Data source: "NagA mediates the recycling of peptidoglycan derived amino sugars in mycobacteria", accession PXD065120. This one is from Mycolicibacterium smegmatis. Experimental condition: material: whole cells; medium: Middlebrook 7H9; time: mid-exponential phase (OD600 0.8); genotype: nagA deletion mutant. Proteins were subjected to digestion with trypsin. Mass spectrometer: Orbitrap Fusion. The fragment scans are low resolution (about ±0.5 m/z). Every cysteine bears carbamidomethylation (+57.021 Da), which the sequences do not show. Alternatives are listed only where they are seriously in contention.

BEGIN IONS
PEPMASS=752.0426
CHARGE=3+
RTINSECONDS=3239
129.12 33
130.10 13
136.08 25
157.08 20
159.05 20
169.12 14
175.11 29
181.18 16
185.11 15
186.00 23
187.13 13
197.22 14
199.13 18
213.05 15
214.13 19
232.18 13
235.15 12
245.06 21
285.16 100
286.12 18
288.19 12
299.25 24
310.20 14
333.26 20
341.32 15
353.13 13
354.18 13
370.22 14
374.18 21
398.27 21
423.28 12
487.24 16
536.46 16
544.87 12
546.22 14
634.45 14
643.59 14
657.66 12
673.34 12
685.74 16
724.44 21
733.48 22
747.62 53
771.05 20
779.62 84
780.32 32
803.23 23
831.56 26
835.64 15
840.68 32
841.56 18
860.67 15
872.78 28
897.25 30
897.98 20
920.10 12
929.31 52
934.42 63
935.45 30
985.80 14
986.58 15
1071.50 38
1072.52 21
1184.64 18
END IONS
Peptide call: VGQIIGEPM[Oxidation]ELHGLSSGAETGR
Probability correct: 0.99
Mods: oxidation on M9
Calculated mass: 2253.1059 Da
Precursor mass error: +0.0 ppm
Explained intensity: 47%
Protein's organism: Mycolicibacterium smegmatis
Peak assignments: {"a2": 129.12, "b2": 157.08, "y1": 175.11, "y2-H2O": 214.13, "y2": 232.18, "b3": 285.16, "y3": 333.26, "a4": 370.22, "b4": 398.27, "y11²⁺": 536.46, "y13²⁺ or y19³⁺": 657.66, "y15²⁺": 779.62, "b15-H2O²⁺": 780.32, "b18²⁺": 897.25, "y18-H2O²⁺": 920.10, "y18²⁺": 929.31, "y10": 934.42, "y10 M+1": 935.45, "y19²⁺": 985.80, "y11": 1071.50, "y11 M+1": 1072.52, "y12": 1184.64}